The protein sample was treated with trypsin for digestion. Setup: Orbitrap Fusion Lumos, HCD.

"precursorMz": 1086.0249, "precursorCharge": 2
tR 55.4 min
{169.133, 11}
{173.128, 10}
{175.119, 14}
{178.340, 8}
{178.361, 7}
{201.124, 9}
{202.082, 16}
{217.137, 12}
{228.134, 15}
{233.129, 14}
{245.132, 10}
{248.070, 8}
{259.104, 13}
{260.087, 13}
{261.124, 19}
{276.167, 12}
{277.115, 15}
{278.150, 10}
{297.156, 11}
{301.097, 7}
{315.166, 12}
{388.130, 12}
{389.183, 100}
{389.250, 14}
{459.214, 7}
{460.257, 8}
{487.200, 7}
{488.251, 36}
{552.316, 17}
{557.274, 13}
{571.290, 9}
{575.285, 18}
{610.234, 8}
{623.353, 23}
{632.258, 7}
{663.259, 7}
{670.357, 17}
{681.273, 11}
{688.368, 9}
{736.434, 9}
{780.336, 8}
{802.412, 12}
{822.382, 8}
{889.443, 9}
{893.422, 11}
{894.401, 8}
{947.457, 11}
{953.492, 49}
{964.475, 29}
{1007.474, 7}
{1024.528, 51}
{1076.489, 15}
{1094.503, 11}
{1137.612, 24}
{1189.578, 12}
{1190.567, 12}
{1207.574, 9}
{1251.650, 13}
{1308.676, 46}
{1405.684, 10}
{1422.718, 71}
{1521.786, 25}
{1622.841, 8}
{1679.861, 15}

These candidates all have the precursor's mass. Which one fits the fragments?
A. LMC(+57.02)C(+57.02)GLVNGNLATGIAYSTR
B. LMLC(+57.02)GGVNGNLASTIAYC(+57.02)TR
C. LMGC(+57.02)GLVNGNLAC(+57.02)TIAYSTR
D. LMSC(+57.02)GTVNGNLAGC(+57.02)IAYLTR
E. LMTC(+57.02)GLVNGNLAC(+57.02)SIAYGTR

Answer: D
b and y ions matched to peaks: 3 for A, 3 for B, 3 for C, 16 for D and 4 for E.

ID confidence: 99%
Fragment annotation: 1422.72 is y13, 1024.53 is y9, 953.49 is y8, 1308.68 is y12, 1521.79 is y14, 1137.61 is y10, 623.35 is y5, 552.32 is y4, 1679.86 is y16, 228.13 is int(NL), 175.12 is y1, 389.25 is y3, 1251.65 is y11, 217.14 is a2, 315.17 is int(TVN), 276.17 is y2, 297.16 is int(TVN-18), 1405.68 is y13-17, 173.13 is int(TV-28), 245.13 is b2, 201.12 is int(TV), 736.43 is y6, 1622.84 is y15, 248.07 is int(SC(+57.02)), 632.26 is b6-18